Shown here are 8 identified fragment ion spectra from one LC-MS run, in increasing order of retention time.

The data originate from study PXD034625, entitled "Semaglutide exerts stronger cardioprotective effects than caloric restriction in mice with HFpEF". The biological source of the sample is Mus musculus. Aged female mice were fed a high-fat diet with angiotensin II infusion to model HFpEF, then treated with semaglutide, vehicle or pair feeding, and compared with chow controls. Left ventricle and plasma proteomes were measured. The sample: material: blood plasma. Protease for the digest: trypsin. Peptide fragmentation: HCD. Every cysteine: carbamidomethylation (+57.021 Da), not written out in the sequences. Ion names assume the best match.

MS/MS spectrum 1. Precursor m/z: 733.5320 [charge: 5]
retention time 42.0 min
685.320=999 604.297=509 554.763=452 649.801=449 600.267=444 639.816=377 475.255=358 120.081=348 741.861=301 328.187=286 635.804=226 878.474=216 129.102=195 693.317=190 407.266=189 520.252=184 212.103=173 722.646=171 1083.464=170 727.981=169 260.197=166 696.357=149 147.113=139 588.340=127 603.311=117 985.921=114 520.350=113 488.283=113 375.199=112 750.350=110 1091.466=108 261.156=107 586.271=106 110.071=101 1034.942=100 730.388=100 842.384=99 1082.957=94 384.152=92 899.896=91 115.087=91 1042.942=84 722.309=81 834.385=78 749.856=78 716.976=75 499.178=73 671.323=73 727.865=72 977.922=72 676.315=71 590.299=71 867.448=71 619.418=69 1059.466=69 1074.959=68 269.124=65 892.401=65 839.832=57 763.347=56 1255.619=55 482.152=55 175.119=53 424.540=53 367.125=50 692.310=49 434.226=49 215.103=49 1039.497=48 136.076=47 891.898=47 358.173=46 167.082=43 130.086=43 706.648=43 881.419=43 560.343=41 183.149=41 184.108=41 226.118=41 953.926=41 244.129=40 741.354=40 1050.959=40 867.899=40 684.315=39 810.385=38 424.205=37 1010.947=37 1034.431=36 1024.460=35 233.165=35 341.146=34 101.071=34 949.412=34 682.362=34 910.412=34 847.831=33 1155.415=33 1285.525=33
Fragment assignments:
m/z 147.113: y_1+ +K
m/z 261.156: y_2+ +N
m/z 375.199: y_3+ +N
m/z 488.283: y_4+ +I
m/z 603.311: y_5+ +D
m/z 750.350: y_6+ +M[+15.9949]
m/z 842.384: y_14++
m/z 899.896: y_15++ +D
m/z 985.921: y_17++ +GD
m/z 1042.942: y_18++ +N
m/z 1091.466: y_19++ +P
m/z 727.981: y_19+++
m/z 730.388: b_6+
m/z 867.448: b_7+ +H
m/z 434.226: b_7++
m/z 1039.497: b_9+ +GD
m/z 520.252: b_9++
m/z 600.267: b_10++ +C
m/z 649.801: b_11++ +V
m/z 685.320: b_12++ +A
m/z 741.861: b_13++ +L
m/z 1059.466: b_28+++
m/z 129.102: y_1-H2O+
m/z 130.086: y_1-NH3+
m/z 244.129: y_2-NH3+
m/z 358.173: y_3-NH3+
m/z 810.385: y_14-CH4SO++
m/z 867.899: y_15-CH4SO++
m/z 953.926: y_17-CH4SO++
m/z 1034.431: y_18-NH3++
m/z 1082.957: y_19-NH3++
m/z 269.124: b_2-NH3+
m/z 676.315: b_12-H2O++
m/z 1010.947: b_19-NH3++
m/z 184.108: int PN-CO
m/z 212.103: int PN
m/z 384.152: int PNGD
m/z 499.178: int PNGDD
m/z 110.071: imm(H)
m/z 120.081: imm(F)
m/z 1083.464: y_19-NH3++ isotope
Shortlist:
  ERFPSLHGDCVALPNGDDGECRGNLFM[+15.9949]DINNK: 0.95
Calculated mass: 3662.6300 Da | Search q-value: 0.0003 | Organism: Mus musculus

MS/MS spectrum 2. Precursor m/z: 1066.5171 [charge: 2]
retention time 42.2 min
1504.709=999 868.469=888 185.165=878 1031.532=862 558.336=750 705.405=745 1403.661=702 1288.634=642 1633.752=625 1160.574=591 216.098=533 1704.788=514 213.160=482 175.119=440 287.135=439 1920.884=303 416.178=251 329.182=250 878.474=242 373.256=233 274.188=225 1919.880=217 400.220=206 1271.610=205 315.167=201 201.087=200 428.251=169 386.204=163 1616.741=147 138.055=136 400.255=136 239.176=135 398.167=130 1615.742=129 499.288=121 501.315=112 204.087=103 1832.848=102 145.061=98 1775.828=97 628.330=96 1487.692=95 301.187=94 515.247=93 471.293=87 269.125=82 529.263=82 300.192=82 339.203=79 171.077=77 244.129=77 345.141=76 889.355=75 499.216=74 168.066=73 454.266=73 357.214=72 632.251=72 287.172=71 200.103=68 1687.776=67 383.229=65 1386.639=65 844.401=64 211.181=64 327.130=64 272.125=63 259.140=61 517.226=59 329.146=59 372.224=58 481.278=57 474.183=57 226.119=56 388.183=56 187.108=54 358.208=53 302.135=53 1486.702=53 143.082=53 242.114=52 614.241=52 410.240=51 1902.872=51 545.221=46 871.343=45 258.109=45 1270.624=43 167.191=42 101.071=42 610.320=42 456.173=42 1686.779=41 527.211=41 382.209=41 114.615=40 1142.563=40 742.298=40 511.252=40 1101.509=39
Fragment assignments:
m/z 175.119: y_1+ +R
m/z 274.188: y_2+ +V
m/z 373.256: y_3+ +V
m/z 501.315: y_4+ +Q
m/z 558.336: y_5+ +G
m/z 705.405: y_6+ +F
m/z 868.469: y_7+ +Y
m/z 1031.532: y_8+ +Y
m/z 1160.574: y_9+ +E
m/z 1288.634: y_10+ +Q
m/z 1403.661: y_11+ +D
m/z 1504.709: y_12+ +T
m/z 1633.752: y_13+ +E
m/z 1704.788: y_14+ +A
m/z 1775.828: y_15+ +A
m/z 1832.848: y_16+ +G
m/z 1919.880: y_17+ +S
m/z 213.160: b_2+ +IV
m/z 300.192: b_3+ +S
m/z 357.214: b_4+ +G
m/z 428.251: b_5+ +A
m/z 499.288: b_6+ +A
m/z 628.330: b_7+ +E
m/z 844.401: b_9+ +TD
m/z 1101.509: b_11+ +QE
m/z 1142.563: y_9-H2O+
m/z 1270.624: y_10-H2O+
m/z 1271.610: y_10-NH3+
m/z 1386.639: y_11-NH3+
m/z 1486.702: y_12-H2O+
m/z 1487.692: y_12-NH3+
m/z 1615.742: y_13-H2O+
m/z 1686.779: y_14-H2O+
m/z 1687.776: y_14-NH3+
m/z 339.203: b_4-H2O+
m/z 410.240: b_5-H2O+
m/z 481.278: b_6-H2O+
m/z 610.320: b_7-H2O+
m/z 185.165: a_2+
m/z 400.255: a_5+
m/z 471.293: a_6+
m/z 143.082: int AA
m/z 145.061: int SG
m/z 187.108: int VS
m/z 200.103: int GAA
m/z 201.087: int AE
m/z 216.098: int SGA
m/z 226.119: int VSG-H2O
m/z 244.129: int VSG
m/z 258.109: int QE
m/z 272.125: int AAE
m/z 287.135: int SGAA
m/z 302.135: int AET
m/z 315.167: int VSGA
m/z 327.130: int TDQ-H2O
m/z 329.146: int GAAE
m/z 345.141: int TDQ
m/z 456.173: int EYY
m/z 474.183: int ETDQ
m/z 101.071: imm(Q)
m/z 1616.741: y_13-H2O+ isotope
m/z 1920.884: y_17+ isotope
Shortlist:
  IVSGAAETDQEYYFGQVVR: 0.99
Calculated mass: 2131.0222 Da | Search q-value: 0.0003 | Organism: Mus musculus

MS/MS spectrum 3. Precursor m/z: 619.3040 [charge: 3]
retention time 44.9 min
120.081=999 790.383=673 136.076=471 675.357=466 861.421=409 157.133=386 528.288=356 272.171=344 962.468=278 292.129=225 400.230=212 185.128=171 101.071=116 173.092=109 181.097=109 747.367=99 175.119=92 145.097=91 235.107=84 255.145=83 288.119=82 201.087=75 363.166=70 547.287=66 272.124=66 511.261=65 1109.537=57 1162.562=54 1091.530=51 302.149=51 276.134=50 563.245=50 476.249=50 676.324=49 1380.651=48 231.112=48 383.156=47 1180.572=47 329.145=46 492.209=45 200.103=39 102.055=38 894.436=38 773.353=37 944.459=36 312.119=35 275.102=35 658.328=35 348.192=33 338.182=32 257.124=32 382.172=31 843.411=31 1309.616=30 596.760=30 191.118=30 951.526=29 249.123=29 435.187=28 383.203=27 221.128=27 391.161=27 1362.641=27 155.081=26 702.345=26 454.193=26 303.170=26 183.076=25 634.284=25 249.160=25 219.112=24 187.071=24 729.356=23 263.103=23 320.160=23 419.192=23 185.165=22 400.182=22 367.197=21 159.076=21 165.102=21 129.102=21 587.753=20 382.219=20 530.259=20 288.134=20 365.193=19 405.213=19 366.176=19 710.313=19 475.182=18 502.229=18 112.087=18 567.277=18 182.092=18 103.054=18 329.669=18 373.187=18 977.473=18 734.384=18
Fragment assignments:
m/z 175.119: y_1+ +R
m/z 272.171: y_2+ +P
m/z 400.230: y_3+ +Q
m/z 528.288: y_4+ +Q
m/z 675.357: y_5+ +F
m/z 338.182: y_5++
m/z 790.383: y_6+ +D
m/z 861.421: y_7+ +A
m/z 962.468: y_8+ +T
m/z 1109.537: y_9+ +F
m/z 1180.572: y_10+ +A
m/z 1309.616: y_11+ +E
m/z 1380.651: y_12+ +A
m/z 185.128: b_2+ +AL
m/z 348.192: b_3+ +Y
m/z 476.249: b_4+ +Q
m/z 547.287: b_5+ +A
m/z 676.324: b_6+ +E
m/z 747.367: b_7+ +A
m/z 894.436: b_8+ +F
m/z 255.145: y_2-NH3+
m/z 382.219: y_3-H2O+
m/z 383.203: y_3-NH3+
m/z 511.261: y_4-NH3+
m/z 329.669: y_5-NH3++
m/z 773.353: y_6-NH3+
m/z 843.411: y_7-H2O+
m/z 944.459: y_8-H2O+
m/z 1091.530: y_9-H2O+
m/z 1162.562: y_10-H2O+
m/z 1362.641: y_12-H2O+
m/z 530.259: b_5-NH3+
m/z 729.356: b_7-H2O+
m/z 977.473: b_9-H2O+
m/z 157.133: a_2+
m/z 145.097: int TA-CO
m/z 155.081: int TA-H2O
m/z 159.076: int AD-CO
m/z 173.092: int TA
m/z 183.076: int AE-H2O
m/z 187.071: int AD
m/z 191.118: int AF-CO
m/z 200.103: int QA
m/z 201.087: int AE
m/z 219.112: int AF
m/z 221.128: int FT-CO
m/z 231.112: int FT-H2O
m/z 235.107: int DF-CO
m/z 249.123: int FT
m/z 257.124: int QQ
m/z 263.103: int DF
m/z 272.124: int AEA
m/z 276.134: int FQ
m/z 288.119: int TAD
m/z 292.129: int YQ
m/z 302.149: int AFT-H2O
m/z 320.160: int AFT
m/z 329.145: int QAE
m/z 363.166: int YQA
m/z 391.161: int DFQ
m/z 400.182: int QAEA
m/z 405.213: int LYQ
m/z 419.192: int AEAF
m/z 435.187: int FTAD
m/z 492.209: int YQAE
m/z 101.071: imm(Q)
m/z 102.055: imm(E)
m/z 112.087: imm(R-NH3)
m/z 120.081: imm(F)
m/z 136.076: imm(Y)
Shortlist:
  ALYQAEAFTADFQQPR: 0.99
Calculated mass: 1854.8901 Da | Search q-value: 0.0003 | Organism: Mus musculus

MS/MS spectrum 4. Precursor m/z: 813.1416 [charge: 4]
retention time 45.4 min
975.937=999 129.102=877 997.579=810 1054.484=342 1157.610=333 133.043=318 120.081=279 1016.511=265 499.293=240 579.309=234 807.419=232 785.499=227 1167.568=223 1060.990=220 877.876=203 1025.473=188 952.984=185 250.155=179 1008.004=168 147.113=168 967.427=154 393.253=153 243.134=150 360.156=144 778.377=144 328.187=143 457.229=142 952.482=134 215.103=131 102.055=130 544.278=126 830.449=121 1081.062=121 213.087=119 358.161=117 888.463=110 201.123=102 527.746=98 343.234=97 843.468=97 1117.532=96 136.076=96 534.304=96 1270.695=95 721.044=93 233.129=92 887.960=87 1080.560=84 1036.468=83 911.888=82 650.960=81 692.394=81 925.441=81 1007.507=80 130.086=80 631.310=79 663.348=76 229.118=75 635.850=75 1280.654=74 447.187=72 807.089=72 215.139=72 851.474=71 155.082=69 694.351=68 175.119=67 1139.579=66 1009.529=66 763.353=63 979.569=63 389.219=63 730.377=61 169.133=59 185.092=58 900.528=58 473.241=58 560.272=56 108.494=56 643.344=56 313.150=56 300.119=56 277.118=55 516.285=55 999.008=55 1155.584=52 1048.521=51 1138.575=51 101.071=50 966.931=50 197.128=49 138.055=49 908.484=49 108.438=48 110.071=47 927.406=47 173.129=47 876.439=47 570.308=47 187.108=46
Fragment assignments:
m/z 147.113: y_1+ +K
m/z 763.353: y_6+
m/z 876.439: y_7+ +I
m/z 1036.468: y_8+ +C
m/z 877.876: y_15++
m/z 927.406: y_16++ +V
m/z 975.937: y_17++ +P
m/z 650.960: y_17+++
m/z 1025.473: y_18++ +V
m/z 1060.990: y_19++ +A
m/z 1117.532: y_20++ +L
m/z 215.103: b_2+ +VD
m/z 328.187: b_3+ +L
m/z 457.229: b_4+ +E
m/z 570.308: b_5+ +I
m/z 129.102: y_1-H2O+
m/z 130.086: y_1-NH3+
m/z 966.931: y_17-H2O++
m/z 967.427: y_17-NH3++
m/z 187.108: a_2+
m/z 300.119: int SPD
m/z 358.161: int DLE
m/z 360.156: int PDF
m/z 447.187: int SPDF
m/z 473.241: int PDFL
m/z 544.278: int PDFLA
m/z 643.344: int PDFLAV
m/z 102.055: imm(E)
m/z 110.071: imm(H)
m/z 120.081: imm(F)
m/z 133.043: imm(C(cam))
Shortlist:
  VDLEISPDFLAVPVGGHENSHCICGNERK: 0.99
Calculated mass: 3248.5343 Da | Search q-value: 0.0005 | Organism: Mus musculus

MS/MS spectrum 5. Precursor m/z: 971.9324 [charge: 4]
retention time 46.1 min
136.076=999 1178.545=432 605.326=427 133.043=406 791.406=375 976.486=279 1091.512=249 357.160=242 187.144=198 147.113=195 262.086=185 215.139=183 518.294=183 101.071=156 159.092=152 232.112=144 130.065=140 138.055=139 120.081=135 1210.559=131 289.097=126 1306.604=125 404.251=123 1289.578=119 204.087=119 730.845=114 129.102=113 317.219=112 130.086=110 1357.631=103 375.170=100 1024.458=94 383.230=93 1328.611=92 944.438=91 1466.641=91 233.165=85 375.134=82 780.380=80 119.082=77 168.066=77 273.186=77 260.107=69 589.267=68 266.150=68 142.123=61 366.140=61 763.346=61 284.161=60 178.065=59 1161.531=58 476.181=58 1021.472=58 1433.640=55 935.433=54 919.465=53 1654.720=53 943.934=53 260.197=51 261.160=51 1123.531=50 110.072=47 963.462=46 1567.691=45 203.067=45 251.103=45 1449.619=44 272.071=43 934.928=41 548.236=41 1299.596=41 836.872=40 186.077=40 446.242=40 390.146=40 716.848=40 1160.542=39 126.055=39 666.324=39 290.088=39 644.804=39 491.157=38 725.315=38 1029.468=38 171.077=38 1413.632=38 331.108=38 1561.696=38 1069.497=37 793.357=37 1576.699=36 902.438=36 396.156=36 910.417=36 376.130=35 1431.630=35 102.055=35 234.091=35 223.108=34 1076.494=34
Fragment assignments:
m/z 147.113: y_1+ +K
m/z 260.197: y_2+ +L
m/z 317.219: y_3+ +G
m/z 404.251: y_4+ +S
m/z 518.294: y_5+ +N
m/z 605.326: y_6+ +S
m/z 791.406: y_7+ +W
m/z 919.465: y_8+ +Q
m/z 976.486: y_9+ +G
m/z 1091.512: y_10+ +D
m/z 1178.545: y_11+ +S
m/z 1466.641: y_13+ +CQ
m/z 1567.691: y_14+ +T
m/z 1654.720: y_15+ +S
m/z 215.139: b_2+ +IT
m/z 375.170: b_3+ +C
m/z 589.267: b_5+ +VD
m/z 793.357: b_7+ +GF
m/z 1021.472: b_9+ +EV
m/z 1306.604: b_12+ +VEG
m/z 129.102: y_1-H2O+
m/z 130.086: y_1-NH3+
m/z 902.438: y_8-NH3+
m/z 1160.542: y_11-H2O+
m/z 1289.578: y_12-NH3+
m/z 644.804: y_12-H2O++
m/z 1449.619: y_13-NH3+
m/z 725.315: y_13-NH3++
m/z 357.160: b_3-H2O+
m/z 943.934: b_18-H2O++
m/z 187.144: a_2+
m/z 203.067: int SD
m/z 223.108: int SY-CO
m/z 232.112: int CV-CO
m/z 234.091: int TC-CO
m/z 251.103: int SY
m/z 260.107: int CV
m/z 262.086: int TC
m/z 289.097: int CQ
m/z 375.134: int CVD
m/z 376.130: int CQS
m/z 390.146: int TCQ
m/z 476.181: int TCVD
m/z 491.157: int CQSD
m/z 101.071: imm(Q)
m/z 102.055: imm(E)
m/z 110.072: imm(H)
m/z 120.081: imm(F)
m/z 133.043: imm(C(cam))
m/z 136.076: imm(Y)
m/z 159.092: imm(W)
m/z 944.438: b_18-H2O++ isotope
Shortlist:
  ITCVDGFEVVEGHVSSTSYYSTCQSDGQWSNSGLK: 0.99
Calculated mass: 3883.6941 Da | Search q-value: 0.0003
Likely interfering peptide: FLEEAKNHYQAEVFSVNFAESEEAK [z=3] - b_2+ 261.160, y_7+ 763.346, y_8+ 910.417, y_9+ 1024.458, y_10+ 1123.531, y_11+ 1210.559, y_12+ 1357.631

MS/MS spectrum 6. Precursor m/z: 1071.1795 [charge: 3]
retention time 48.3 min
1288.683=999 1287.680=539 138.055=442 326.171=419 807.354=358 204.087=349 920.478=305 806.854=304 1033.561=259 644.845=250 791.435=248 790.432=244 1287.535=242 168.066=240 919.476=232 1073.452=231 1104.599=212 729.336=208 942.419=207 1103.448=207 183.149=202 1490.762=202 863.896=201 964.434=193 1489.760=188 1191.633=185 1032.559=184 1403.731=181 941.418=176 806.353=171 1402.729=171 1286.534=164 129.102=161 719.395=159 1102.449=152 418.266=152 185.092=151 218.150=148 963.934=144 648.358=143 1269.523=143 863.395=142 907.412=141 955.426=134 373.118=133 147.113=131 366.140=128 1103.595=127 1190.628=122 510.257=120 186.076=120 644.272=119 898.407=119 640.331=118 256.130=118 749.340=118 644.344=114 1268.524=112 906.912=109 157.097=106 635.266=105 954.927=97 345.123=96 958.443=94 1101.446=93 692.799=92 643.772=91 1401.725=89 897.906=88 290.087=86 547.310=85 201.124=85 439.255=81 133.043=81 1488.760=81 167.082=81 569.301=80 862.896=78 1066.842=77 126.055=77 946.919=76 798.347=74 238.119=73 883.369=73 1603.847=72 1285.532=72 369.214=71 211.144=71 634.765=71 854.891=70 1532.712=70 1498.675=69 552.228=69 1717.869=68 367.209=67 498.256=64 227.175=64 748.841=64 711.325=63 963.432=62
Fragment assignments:
m/z 147.113: y_1+ +K
m/z 218.150: y_2+ +A
m/z 418.266: y_4+ +SL
m/z 547.310: y_5+ +E
m/z 648.358: y_6+ +T
m/z 719.395: y_7+ +A
m/z 790.432: y_8+ +A
m/z 919.476: y_9+ +E
m/z 1032.559: y_10+ +L
m/z 1103.595: y_11+ +A
m/z 1190.628: y_12+ +S
m/z 1287.680: y_13+ +P
m/z 644.344: y_13++
m/z 1401.725: y_14+ +N
m/z 1488.760: y_15+ +S
m/z 367.209: b_3+ +KTH
m/z 569.301: b_5+ +TT
m/z 729.336: b_6+ +C
m/z 941.418: b_8+ +PD
m/z 1101.446: b_9+ +C
m/z 1285.532: b_11+ +PS
m/z 129.102: y_1-H2O+
m/z 201.124: y_2-NH3+
m/z 711.325: b_6-H2O+
m/z 1073.452: a_9+
m/z 238.119: int PSA-H2O
m/z 256.130: int PSA
m/z 326.171: int PID
m/z 345.123: int CPS
m/z 369.214: int PSAL
m/z 373.118: int CPD
m/z 439.255: int PIDL
m/z 498.256: int PSALE
m/z 510.257: int PSPID
m/z 640.331: int PIDLSN
m/z 133.043: imm(C(cam))
m/z 791.435: y_8+ isotope
m/z 942.419: b_8+ isotope
Shortlist:
  KTHTTCPDCPSPIDLSNPSALEAATESLAK: 0.99
Calculated mass: 3210.5173 Da | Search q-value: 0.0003 | Organism: Mus musculus

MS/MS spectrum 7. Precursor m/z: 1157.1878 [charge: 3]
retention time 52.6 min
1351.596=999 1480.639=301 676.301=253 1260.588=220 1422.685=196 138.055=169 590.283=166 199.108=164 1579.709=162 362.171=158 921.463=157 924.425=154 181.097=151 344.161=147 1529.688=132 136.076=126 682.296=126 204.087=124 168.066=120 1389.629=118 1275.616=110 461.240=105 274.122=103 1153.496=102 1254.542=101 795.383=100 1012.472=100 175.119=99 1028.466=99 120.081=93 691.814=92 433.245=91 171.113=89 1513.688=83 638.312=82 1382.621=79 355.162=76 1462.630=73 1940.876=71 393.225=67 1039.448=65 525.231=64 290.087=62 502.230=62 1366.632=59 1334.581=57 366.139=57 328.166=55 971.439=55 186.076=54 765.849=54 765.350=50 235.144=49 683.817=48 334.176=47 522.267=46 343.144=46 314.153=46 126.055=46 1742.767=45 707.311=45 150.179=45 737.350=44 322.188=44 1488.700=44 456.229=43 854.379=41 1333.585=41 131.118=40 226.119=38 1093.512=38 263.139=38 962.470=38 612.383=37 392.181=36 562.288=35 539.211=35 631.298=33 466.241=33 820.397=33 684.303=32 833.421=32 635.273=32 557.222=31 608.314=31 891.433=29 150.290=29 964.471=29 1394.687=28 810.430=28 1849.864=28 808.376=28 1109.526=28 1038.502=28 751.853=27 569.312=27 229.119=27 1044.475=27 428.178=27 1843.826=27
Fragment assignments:
m/z 175.119: y_1+ +R
m/z 322.188: y_2+ +F
m/z 393.225: y_3+ +A
m/z 522.267: y_4+ +E
m/z 682.296: y_5+ +C
m/z 795.383: y_6+ +I
m/z 924.425: y_7+ +E
m/z 1039.448: y_8+ +D
m/z 1153.496: y_9+ +N
m/z 1254.542: y_10+ +T
m/z 1351.596: y_11+ +P
m/z 676.301: y_11++
m/z 1480.639: y_12+ +E
m/z 1579.709: y_13+ +V
m/z 1742.767: y_14+ +Y
m/z 1843.826: y_15+ +T
m/z 1940.876: y_16+ +P
m/z 1044.475: y_17++ +F
m/z 274.122: b_2+ +LC
m/z 1028.466: b_9+
m/z 1382.621: b_12+ +PQE
m/z 691.814: b_12++
m/z 1529.688: b_13+ +F
m/z 765.350: b_13++
m/z 1333.585: y_11-H2O+
m/z 1334.581: y_11-NH3+
m/z 1462.630: y_12-H2O+
m/z 964.471: b_9-CH4SO+
m/z 171.113: int PT-CO
m/z 181.097: int PT-H2O
m/z 199.108: int PT
m/z 226.119: int QP
m/z 229.119: int VE
m/z 235.144: int YV-CO
m/z 263.139: int YV
m/z 344.161: int PTY-H2O
m/z 355.162: int PQE
m/z 362.171: int PTY
m/z 392.181: int YVE
m/z 428.178: int PTND
m/z 461.240: int PTYV
m/z 466.241: int LSHQ
m/z 502.230: int PQEF
m/z 557.222: int PTNDE
m/z 590.283: int PTYVE
m/z 120.081: imm(F)
m/z 136.076: imm(Y)
m/z 765.849: b_13++ isotope
Shortlist:
  LCM[+15.9949]AALSHQPQEFPTYVEPTNDEICEAFR: 0.99
Calculated mass: 3468.5425 Da | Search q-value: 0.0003 | Organism: Mus musculus

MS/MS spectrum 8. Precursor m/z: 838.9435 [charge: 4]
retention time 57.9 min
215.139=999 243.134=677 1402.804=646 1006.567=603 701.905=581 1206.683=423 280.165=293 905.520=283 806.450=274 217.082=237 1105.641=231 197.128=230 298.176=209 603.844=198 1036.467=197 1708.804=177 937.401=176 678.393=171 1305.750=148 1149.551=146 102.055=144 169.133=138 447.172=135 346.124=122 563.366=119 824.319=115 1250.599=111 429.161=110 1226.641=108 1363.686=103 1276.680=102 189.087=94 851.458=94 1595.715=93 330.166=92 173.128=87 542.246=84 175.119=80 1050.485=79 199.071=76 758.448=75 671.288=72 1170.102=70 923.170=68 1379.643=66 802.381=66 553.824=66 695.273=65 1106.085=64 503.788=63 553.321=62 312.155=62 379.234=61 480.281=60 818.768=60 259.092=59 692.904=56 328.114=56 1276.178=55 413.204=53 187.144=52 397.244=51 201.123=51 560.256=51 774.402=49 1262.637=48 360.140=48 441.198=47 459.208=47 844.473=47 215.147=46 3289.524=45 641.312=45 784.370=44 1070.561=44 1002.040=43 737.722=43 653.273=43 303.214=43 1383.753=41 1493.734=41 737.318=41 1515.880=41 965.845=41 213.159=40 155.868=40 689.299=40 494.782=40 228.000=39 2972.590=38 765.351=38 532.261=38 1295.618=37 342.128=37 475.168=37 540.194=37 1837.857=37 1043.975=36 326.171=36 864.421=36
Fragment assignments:
m/z 175.119: y_1+ +R
m/z 303.214: y_2+ +K
m/z 563.366: y_4+ +FL
m/z 678.393: y_5+ +D
m/z 806.450: y_6+ +Q
m/z 905.520: y_7+ +V
m/z 1006.567: y_8+ +T
m/z 503.788: y_8++
m/z 1105.641: y_9+ +V
m/z 553.321: y_9++
m/z 1206.683: y_10+ +T
m/z 603.844: y_10++
m/z 1305.750: y_11+ +V
m/z 1402.804: y_12+ +P
m/z 701.905: y_12++
m/z 1515.880: y_13+ +I
m/z 758.448: y_13++
m/z 844.473: y_15++ +GD
m/z 1170.102: y_21++
m/z 1226.641: y_22++ +L
m/z 1276.178: y_23++ +V
m/z 243.134: b_2+ +LE
m/z 330.166: b_3+ +S
m/z 459.208: b_4+ +E
m/z 689.299: b_6+ +ET
m/z 802.381: b_7+ +I
m/z 1837.857: b_17+
m/z 494.782: y_8-H2O++
m/z 692.904: y_12-H2O++
m/z 312.155: b_3-H2O+
m/z 441.198: b_4-H2O+
m/z 671.288: b_6-H2O+
m/z 784.370: b_7-H2O+
m/z 215.139: a_2+
m/z 169.133: int PV-CO
m/z 173.128: int VT-CO
m/z 189.087: int ES-CO
m/z 197.128: int PV
m/z 199.071: int ES-H2O
m/z 201.123: int VT
m/z 213.159: int IV
m/z 217.082: int ES
m/z 259.092: int EE
m/z 280.165: int PVT-H2O
m/z 298.176: int PVT
m/z 326.171: int DIP
m/z 328.114: int ESE-H2O
m/z 342.128: int EET-H2O
m/z 346.124: int ESE
m/z 360.140: int EET
m/z 397.244: int PVTV
m/z 447.172: int SEET
m/z 475.168: int ESEE
m/z 102.055: imm(E)
m/z 553.824: y_9++ isotope
m/z 1276.680: y_23++ isotope
Shortlist:
  LESEETIVLEAHDAQGDIPVTVTVQDFLKR: 0.85
Calculated mass: 3351.7198 Da | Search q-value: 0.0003 | Organism: Mus musculus